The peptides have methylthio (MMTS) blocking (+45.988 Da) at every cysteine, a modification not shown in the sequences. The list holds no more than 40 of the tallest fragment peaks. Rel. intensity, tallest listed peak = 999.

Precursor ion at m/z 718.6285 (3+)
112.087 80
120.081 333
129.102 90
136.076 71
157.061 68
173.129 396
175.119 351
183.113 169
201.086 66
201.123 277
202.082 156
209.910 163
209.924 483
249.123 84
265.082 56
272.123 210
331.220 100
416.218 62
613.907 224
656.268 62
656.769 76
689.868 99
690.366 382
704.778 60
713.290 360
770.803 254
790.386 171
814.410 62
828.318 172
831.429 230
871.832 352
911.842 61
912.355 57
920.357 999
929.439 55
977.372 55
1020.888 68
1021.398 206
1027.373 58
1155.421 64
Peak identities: 920.357: y15++ | 173.129: a2 | 713.290: y11++ | 871.832: y14++ | 175.119: y1 | 201.123: b2 | 770.803: y12++ | 831.429: y6 | 613.907: y15+++ | 828.318: y13++ | 183.113: b2-H2O | 202.082: internal-SN | 331.220: y2 | 112.087: imm(R-NH3) | 656.769: y10++ isotope | 1020.888: y17++ | 814.410: y6-NH3 | 416.218: y6++ | 656.268: y10++ | 911.842: y15-NH3++ | 704.778: y11-NH3++ | 929.439: y7-NH3 | 977.372: y16++
Suggested sequence: ISNPSDDNSCEDLEEERR (confidence 0.99)
Modified residues: only the fixed ones
Calculated monoisotopic mass: 2152.8637 Da
Mass error: -0.0 ppm
Intensity explained: 64%
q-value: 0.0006
From protein: Protein-L-isoaspartate O-methyltransferase domain-containing protein 2 (PCMTD2, Q9NV79)
Neutral mass: 2152.864 Da
Stretches of unproven order: S9-D12, L13-E16

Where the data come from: The study covers Caenorhabditis elegans and Homo sapiens. Sample conditions: strain: HEK293; material: cells; genotype: HA::AdipoR2 stable expression; extract: anti-HA immunoprecipitate; method: Q Exactive HF, HCD. Digestion of the proteins employed trypsin. The method of fragmentation was HCD.